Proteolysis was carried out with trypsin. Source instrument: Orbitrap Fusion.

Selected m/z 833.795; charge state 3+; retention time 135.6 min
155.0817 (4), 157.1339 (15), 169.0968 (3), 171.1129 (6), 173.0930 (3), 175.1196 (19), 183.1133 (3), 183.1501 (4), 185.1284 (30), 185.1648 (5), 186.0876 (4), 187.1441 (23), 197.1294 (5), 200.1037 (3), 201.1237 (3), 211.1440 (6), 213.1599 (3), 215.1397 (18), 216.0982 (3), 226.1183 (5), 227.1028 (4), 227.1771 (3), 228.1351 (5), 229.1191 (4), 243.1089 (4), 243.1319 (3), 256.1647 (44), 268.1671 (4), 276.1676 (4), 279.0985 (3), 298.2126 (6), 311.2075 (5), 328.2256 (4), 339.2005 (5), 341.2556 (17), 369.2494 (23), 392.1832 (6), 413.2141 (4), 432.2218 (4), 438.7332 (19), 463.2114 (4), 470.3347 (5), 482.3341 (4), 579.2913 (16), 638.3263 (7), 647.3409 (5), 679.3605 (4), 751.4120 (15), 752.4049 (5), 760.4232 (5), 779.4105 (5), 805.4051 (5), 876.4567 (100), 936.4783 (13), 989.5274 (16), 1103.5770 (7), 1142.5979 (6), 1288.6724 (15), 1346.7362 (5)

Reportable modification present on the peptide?
Negative.

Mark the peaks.
mz,ion
175.1196,y1+ +R
432.2218,y3+ +QE
579.2913,y4+ +F
779.4105,y6+ +TV
876.4567,y7+ +P
438.7332,y7++
989.5274,y8+ +L
1103.5770,y9+ +N
1288.6724,y12+ +GGA
185.1284,b2+ +IA
256.1647,b3+ +A
369.2494,b4+ +I
482.3341,b5+ +I
760.4232,b7+ +YD
805.4051,y16-NH3++
157.1339,a2+
341.2556,a4+
169.0968,PA internal
171.1129,GL internal
183.1133,TV-H2O internal
183.1501,LP-CO internal
186.0876,AN internal
201.1237,TV internal
211.1440,LP internal
226.1183,PAG internal
227.1771,II internal
228.1351,NL internal
229.1191,DL internal
243.1089,GAN internal
279.0985,YD internal
298.2126,AII internal
339.2005,LPAG internal
392.1832,IYD internal

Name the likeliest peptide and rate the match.
IAAIIYDLPAGLGGANLPTVFQER, 99%